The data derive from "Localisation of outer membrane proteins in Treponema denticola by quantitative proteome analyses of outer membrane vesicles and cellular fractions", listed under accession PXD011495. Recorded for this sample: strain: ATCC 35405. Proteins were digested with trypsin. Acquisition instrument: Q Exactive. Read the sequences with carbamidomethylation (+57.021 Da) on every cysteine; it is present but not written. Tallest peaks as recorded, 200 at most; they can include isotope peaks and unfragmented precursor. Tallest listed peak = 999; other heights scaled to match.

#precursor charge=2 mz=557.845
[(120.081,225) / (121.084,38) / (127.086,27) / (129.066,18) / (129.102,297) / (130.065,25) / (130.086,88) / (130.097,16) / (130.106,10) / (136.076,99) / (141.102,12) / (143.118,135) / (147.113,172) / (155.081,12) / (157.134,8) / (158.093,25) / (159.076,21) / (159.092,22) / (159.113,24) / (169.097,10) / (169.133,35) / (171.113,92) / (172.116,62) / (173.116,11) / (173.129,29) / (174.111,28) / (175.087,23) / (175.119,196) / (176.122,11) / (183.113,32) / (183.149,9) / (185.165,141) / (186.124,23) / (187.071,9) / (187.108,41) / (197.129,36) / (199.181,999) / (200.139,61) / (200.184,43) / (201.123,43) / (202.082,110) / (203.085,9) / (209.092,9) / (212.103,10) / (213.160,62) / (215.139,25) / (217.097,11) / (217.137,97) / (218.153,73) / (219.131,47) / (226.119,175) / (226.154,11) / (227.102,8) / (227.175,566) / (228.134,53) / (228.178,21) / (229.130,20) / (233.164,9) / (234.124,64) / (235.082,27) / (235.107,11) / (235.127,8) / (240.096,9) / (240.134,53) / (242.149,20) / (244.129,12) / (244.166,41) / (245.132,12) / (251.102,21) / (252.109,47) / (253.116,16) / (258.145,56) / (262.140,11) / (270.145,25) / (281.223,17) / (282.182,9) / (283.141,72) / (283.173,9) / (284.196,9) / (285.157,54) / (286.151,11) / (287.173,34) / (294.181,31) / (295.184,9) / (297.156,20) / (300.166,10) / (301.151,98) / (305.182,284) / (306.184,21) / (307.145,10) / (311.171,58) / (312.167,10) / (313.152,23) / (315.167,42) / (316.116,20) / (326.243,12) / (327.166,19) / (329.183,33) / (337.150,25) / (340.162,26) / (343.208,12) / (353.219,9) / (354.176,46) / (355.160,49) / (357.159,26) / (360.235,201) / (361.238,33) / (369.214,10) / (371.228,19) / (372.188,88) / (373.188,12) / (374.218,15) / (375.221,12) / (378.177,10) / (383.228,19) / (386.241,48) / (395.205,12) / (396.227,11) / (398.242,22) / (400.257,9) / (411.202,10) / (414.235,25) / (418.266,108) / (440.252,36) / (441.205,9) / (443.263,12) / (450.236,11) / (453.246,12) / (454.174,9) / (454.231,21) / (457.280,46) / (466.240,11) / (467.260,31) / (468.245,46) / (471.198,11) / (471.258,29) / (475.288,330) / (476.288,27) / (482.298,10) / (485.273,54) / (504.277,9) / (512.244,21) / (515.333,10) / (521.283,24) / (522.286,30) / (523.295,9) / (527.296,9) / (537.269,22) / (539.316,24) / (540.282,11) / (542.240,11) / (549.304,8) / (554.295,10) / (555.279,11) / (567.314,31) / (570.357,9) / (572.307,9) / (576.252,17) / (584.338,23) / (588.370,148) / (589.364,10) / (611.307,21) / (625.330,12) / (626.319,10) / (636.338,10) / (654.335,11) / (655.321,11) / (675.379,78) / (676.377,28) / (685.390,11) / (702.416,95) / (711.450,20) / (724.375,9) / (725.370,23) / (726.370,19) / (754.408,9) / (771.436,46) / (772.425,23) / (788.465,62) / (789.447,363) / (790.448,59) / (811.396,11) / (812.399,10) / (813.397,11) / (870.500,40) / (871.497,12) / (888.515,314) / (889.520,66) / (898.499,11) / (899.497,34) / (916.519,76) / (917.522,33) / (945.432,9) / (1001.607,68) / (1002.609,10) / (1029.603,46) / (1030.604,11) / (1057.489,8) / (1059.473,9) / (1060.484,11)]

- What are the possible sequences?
  ILVSNIGLSAK
Probability: 99%

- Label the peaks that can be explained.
  y1-H2O = 129.102 | y1-NH3 = 130.086 | int. IG-CO = 143.118 | y1 = 147.113 | int. SA = 159.076 | int. VS-CO = 159.113 | int. VS-H2O = 169.097 | int. IG = 171.113 | int. LV-CO = 185.165 | int. VS = 187.108 | a2 = 199.181 | y2-H2O = 200.139 | a2 iso1 = 200.184 | y2-NH3 = 201.123 | int. SN = 202.082 | int. SN iso1 = 203.085 | int. LV = 213.160 | y2 = 218.153 | b2 = 227.175 | int. NI = 228.134 | b2 iso1 = 228.178 | int. GLS-H2O = 240.134 | int. GLS = 258.145 | int. VSN-H2O = 283.141 | int. IGL = 284.196 | int. NIG = 285.157 | y3-H2O = 287.173 | int. SNI-H2O = 297.156 | int. VSN = 301.151 | y3 = 305.182 | y3 iso1 = 306.184 | int. SNI = 315.167 | b3 = 326.243 | int. GLSA = 329.183 | int. IGLS = 371.228 | int. SNIG = 372.188 | int. SNIG iso1 = 373.188 | int. NIGL = 398.242 | y4-H2O = 400.257 | int. LVSN = 414.235 | y4 = 418.266 | y5-H2O = 457.280 | y5 = 475.288 | y5 iso1 = 476.288 | y6-H2O = 570.357 | y6 = 588.370 | y7-NH3 = 685.390 | y7 = 702.416 | y8-H2O = 771.436 | y8-NH3 = 772.425 | y8 = 789.447 | y8 iso1 = 790.448 | y9-H2O = 870.500 | y9-H2O iso1 = 871.497 | y9 = 888.515 | y9 iso1 = 889.520 | y10 = 1001.607 | y10 iso1 = 1002.609